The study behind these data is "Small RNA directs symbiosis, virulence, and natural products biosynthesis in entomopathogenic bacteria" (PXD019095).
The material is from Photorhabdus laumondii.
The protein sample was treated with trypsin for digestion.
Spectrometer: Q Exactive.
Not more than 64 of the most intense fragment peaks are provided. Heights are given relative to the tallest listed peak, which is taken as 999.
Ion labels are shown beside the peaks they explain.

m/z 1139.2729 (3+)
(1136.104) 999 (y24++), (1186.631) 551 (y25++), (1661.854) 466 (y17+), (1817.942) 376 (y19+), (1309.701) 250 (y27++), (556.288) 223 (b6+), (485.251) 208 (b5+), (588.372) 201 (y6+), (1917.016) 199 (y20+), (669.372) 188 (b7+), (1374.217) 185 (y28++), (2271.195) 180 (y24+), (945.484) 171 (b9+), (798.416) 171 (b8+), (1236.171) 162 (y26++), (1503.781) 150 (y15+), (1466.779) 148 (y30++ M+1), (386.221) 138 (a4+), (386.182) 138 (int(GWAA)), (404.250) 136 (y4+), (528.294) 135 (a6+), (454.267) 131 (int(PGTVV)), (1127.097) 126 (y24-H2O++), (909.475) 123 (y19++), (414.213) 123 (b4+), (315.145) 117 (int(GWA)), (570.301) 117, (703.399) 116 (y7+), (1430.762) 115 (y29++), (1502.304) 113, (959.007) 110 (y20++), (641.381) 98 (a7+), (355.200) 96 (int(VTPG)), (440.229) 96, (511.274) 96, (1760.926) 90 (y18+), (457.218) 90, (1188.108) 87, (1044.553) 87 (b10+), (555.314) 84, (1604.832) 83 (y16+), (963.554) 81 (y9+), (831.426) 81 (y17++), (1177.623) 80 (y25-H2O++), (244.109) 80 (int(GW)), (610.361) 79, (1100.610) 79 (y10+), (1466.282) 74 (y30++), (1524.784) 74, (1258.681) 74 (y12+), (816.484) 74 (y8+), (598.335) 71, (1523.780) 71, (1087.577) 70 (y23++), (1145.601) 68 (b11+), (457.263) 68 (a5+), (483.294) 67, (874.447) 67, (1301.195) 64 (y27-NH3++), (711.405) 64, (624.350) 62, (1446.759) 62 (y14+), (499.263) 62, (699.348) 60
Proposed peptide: AVGWAALEFVTPGTVVGVGTGSTASHFIDALGSIK
Estimated probability: 99%
Lower-ranked matches: n/a
Elemental formula: C156H243N39O47
Intensity explained: 85%
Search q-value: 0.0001
Species: Photorhabdus laumondii